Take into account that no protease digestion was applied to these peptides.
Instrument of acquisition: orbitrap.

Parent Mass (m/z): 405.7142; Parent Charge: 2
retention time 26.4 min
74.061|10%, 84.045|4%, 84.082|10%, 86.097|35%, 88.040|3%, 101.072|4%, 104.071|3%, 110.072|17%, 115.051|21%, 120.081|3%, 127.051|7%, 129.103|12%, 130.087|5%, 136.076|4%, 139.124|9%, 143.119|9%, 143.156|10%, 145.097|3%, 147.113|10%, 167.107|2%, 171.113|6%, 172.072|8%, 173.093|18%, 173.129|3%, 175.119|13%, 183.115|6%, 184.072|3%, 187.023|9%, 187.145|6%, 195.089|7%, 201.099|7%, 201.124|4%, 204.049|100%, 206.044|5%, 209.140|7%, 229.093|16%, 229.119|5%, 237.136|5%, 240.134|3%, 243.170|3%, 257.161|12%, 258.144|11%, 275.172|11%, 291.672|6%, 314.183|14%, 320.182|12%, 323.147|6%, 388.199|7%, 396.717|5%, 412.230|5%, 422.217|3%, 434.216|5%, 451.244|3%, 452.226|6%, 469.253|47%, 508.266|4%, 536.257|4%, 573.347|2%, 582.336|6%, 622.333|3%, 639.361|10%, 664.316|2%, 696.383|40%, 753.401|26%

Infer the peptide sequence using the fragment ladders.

A neutral mass of 809.414 Da follows from the precursor at m/z 405.7142 with charge 2+.

y-ion series, C-terminus onward, starting at 19.018 (water plus a proton):
y1 147.113: +128.095 = K
y2 275.172: +128.059 = Q
y3 412.230: +137.058 = H
y4 469.253: +57.023 = G
y5 582.336: +113.083 = L/I
y6 639.361: +57.025 = G
y7 696.383: +57.022 = G
y8 753.401: +57.018 = G
Remaining mass between the last y ion and MH+: 57.02 = G

The b series is read from the N-terminus and starts from a proton (1.007):
b? 115.051: +114.044 = possibly N, or G + G
b? 172.072: +57.021 = G
b? 229.093: +57.021 = G
b? 536.257: +307.164 = a gap (residues unknown)
b? 664.316: +128.059 = Q
Delta mass, final b ion to full peptide (MH+ minus water): 128.09 = K

The peptide GGGGIGHQK is the match, with a theoretical mass of 809.414 Da. Note that the steps do not separate L from I.

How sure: 99%
Peak labels: 147.113 is y1; 275.172 is y2; 412.230 is y3; 469.253 is y4; 582.336 is y5; 291.672 is y5^2; 639.361 is y6; 320.182 is y6^2; 696.383 is y7; 753.401 is y8; 115.051 is b2; 172.072 is b3; 229.093 is b4; 536.257 is b7; 664.316 is b8; 129.103 is y1-H2O; 130.087 is y1-NH3; 257.161 is y2-H2O; 258.144 is y2-NH3; 451.244 is y4-H2O; 452.226 is y4-NH3; 622.333 is y6-NH3; 201.099 is a4; 508.266 is a7; 143.119 is int GI-CO; 171.113 is int GI; 195.089 is int GH; 323.147 is int GHQ; 84.045 is imm. Q-NH3; 84.082 is imm. K-NH3; 86.097 is imm. L/I; 101.072 is imm. Q; 110.072 is imm. H